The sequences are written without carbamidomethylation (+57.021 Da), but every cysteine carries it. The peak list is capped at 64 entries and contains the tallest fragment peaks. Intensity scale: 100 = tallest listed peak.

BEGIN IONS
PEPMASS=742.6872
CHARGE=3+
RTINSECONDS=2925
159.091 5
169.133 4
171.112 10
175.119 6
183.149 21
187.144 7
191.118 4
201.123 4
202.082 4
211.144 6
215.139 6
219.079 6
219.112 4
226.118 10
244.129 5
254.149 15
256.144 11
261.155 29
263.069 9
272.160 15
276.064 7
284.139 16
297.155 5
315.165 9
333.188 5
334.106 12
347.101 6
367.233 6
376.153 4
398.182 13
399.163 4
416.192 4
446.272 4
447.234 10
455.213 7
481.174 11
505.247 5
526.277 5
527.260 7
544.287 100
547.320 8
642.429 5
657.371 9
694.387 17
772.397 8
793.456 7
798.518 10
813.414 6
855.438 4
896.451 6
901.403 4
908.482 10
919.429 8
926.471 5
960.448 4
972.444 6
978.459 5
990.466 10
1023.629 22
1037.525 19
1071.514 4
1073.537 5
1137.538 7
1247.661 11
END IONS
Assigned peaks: {"261.155": "y2 +NK", "447.234": "y3 +W", "544.287": "y4 +P", "657.371": "y5 +I", "772.397": "y6 +D", "1137.538": "y9 +FAM[Oxidation]", "171.112": "b2 +GL", "272.160": "b3 +T", "244.129": "y2-NH3", "526.277": "y4-H2O", "855.438": "y7-CH4SO", "926.471": "y8-CH4SO", "1073.537": "y9-CH4SO", "254.149": "b3-H2O", "367.233": "b4-H2O", "527.260": "b5-H2O", "901.403": "b9-H2O", "972.444": "b10-H2O", "1071.514": "b11-H2O", "183.149": "int IP-CO", "187.144": "int LT-CO", "191.118": "int FA-CO", "211.144": "int IP", "215.139": "int LT", "219.079": "int AM[Oxidation]", "219.112": "int FA", "256.144": "int PW-CO", "263.069": "int M[Oxidation]D", "276.064": "int CD", "284.139": "int PW", "334.106": "int AM[Oxidation]D", "347.101": "int CDA", "376.153": "int M[Oxidation]DI", "398.182": "int PWN", "481.174": "int FAM[Oxidation]D", "159.091": "imm. W"}
Match: GLTLCDATSAVFAM[Oxidation]DIPWNK
Reliability: very strong, 99%
Molecular formula: C98H152N24O31S2
Error: -4.4 ppm
Backbone bonds with an ion: 8 of 19
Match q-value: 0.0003
Protein match: phosphoserine transaminase (Cthe_0295, A3DC54)
Protein's organism: Acetivibrio thermocellus
Order not shown by the fragments: G1-L2, L4-V11, F12-M14, N19-K20

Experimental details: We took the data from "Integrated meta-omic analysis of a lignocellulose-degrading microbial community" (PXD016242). Sample conditions: organism: SEM1b microbial consortium (Ruminiclostridium thermocellum, Coprothermobacter proteolyticus, Methanothermobacter thermautotrophicus and others); material: cells from culture; medium: spruce cellulose medium; time: 18 h. Peptides were produced with trypsin as the protease. For these measurements the instrument was Q Exactive and fragmentation was done by HCD.